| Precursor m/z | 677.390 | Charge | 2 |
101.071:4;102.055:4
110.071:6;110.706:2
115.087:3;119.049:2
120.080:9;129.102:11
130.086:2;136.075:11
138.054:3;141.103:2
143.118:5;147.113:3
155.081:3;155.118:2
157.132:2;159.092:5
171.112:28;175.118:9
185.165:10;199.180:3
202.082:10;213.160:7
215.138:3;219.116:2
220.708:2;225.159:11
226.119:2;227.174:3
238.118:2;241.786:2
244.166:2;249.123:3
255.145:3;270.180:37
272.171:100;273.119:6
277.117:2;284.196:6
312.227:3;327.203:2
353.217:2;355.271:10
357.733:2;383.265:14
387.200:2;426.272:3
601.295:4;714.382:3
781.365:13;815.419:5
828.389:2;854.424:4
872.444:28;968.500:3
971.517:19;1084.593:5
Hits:
1. VAVIVGTIVDDPR | 99%
Elemental formula: C60H104N16O19 | Theoretical neutral mass: 1352.7664 Da | Cleavages seen: 10 of 12 | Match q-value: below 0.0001 | Source protein: Large ribosomal subunit protein eL18 (RpL18, Q0PXY6) | Protein's organism: Diaphorina citri | Residues whose order the peaks leave open: V1-A2, V9-D10
Fragment assignments:
- 272.171: y2
- 270.180: b3
- 872.444: y8
- 171.112: b2
- 971.517: y9
- 383.265: b4
- 355.271: a4
- 185.165: int. VI-CO
- 175.118: y1
- 213.160: int. VI
- 284.196: int. AVI
- 815.419: y7
- 143.118: a2
- 1084.593: y10
- 601.295: y5
- 854.424: y8-H2O
- 255.145: y2-NH3
- 714.382: y6
- 312.227: int. VIV
- 215.138: int. TI
- 387.200: y3

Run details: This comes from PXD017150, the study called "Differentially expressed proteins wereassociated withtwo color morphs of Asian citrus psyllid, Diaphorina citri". The sample material stems from Diaphorina citri. Protease used: trypsin. Spectrometer: Q Exactive.